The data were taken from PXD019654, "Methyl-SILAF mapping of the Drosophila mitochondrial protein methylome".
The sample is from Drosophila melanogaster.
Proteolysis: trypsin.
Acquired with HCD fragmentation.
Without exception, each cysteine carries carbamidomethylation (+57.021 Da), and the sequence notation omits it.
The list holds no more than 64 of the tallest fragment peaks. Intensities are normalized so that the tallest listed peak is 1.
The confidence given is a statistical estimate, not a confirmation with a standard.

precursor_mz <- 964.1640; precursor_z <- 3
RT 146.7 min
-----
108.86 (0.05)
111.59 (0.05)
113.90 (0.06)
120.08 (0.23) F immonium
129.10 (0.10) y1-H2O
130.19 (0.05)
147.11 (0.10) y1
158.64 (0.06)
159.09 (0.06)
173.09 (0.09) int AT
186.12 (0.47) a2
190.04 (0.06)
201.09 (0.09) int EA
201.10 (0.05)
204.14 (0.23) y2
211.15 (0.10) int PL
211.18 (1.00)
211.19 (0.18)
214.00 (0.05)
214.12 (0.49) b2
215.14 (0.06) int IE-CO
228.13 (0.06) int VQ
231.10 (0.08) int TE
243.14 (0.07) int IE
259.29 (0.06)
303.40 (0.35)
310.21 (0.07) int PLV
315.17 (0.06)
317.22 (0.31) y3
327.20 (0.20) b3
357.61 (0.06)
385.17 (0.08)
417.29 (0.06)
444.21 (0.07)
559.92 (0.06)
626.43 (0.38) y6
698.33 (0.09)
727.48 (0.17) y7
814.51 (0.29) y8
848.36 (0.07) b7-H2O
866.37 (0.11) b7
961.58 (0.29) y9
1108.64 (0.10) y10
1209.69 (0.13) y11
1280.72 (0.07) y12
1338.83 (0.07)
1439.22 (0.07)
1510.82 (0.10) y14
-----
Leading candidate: NVIECSYVQSTVTEATFFSTPLVLGK
How sure: 99%
Molecular formula: C130H204N30O42S; Calculated mass: 2889.4470 Da; Precursor mass error: +8.0 ppm; Intensity explained: 62%; Bonds covered: 14 of 25; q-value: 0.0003; Protein's organism: Drosophila melanogaster; Measured neutral mass: 2889.470 Da; Order not shown by the fragments: N1-V2, E4-Y7, V8-V12, T13-E14, P21-V23